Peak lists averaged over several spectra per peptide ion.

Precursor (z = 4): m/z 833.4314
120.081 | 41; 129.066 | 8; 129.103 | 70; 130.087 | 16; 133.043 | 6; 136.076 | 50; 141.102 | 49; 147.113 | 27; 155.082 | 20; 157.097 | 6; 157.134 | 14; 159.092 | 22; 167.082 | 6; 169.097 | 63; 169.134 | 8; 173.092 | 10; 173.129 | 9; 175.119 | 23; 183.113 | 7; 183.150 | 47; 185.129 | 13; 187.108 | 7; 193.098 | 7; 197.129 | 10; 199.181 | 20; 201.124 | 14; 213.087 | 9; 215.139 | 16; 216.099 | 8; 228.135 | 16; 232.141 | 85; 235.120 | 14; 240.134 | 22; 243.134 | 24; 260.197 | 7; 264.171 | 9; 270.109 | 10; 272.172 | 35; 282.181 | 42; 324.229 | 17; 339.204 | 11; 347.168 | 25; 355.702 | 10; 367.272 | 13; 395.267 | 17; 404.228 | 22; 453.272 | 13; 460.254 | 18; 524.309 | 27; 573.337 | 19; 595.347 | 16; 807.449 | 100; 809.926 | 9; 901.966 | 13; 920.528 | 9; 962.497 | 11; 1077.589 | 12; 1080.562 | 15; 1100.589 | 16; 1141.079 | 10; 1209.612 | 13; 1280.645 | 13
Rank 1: APILEALN[+0.9840]DLGYEKPSPIQAEC[+57.0215]IPHLLN[+0.9840]GR
Confidence: 99%
Modifications: deamidation on N8, carbamidomethylation on C22 and deamidation on N28; Formula: C148H236N38O47S; Intensity explained: 61%; Cleavages seen: 18 of 29; From protein: ATP-dependent RNA helicase DeaD (deaD, P0A9P6); Residues: 15-44; Order taken from the database: A1-P2, L7-K14, P15-S16, P17-Q19
Assigned peaks:
immonium C(cam) 133.043
immonium Y 136.076
a2 141.102
int. AL-28 157.134
b2 169.097
y1 175.119
int. AL 185.129
int. LE-28 215.139
y2 232.141
int. PH 235.120
int. LE 243.134
b3-18 264.171
b3 282.181
int. PIL 324.229
int. PIQ 339.204
y3 347.168
y6(2+) 355.702
a4 367.272
b4 395.267
y7(2+) 404.228
int. PILE 453.272
y4 460.254
b5 524.309
y5 573.337
b6 595.347
y7 807.449
y14(2+) 809.926
y16(2+) 901.966
y8 920.528
y9 1080.562
y10 1209.612
y11 1280.645

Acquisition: The biological material was derived from Escherichia coli. Acquired with HCD fragmentation.